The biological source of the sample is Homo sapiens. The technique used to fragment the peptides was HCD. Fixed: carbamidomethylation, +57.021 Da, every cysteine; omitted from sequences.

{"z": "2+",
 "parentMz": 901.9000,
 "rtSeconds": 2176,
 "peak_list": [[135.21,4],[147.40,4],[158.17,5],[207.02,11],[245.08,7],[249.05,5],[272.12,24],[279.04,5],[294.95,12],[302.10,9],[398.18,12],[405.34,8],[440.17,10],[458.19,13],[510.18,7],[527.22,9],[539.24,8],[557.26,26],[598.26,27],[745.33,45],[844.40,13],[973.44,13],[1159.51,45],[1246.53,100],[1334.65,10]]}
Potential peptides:
1. VGDEGVSGEEVFAEHGGQ (confidence 99%)
PTMs: none
Formula: C75H111N21O31
Mass error: +5.5 ppm
Bonds covered: 10 of 17
Precursor neutral mass: 1801.785 Da
Interpreted peaks:
ion	m/z
y(12)	1246.53
y(7)	745.33
y(11)	1159.51
y(6)	598.26
b(6)	557.26
b(3)	272.12
y(8)	844.40
b(5)	458.19
y(9)	973.44
y(4)	398.18
b(5)-H2O	440.17
GDE internal	302.10
y(5)	527.22
b(6)-H2O	539.24
DE internal	245.08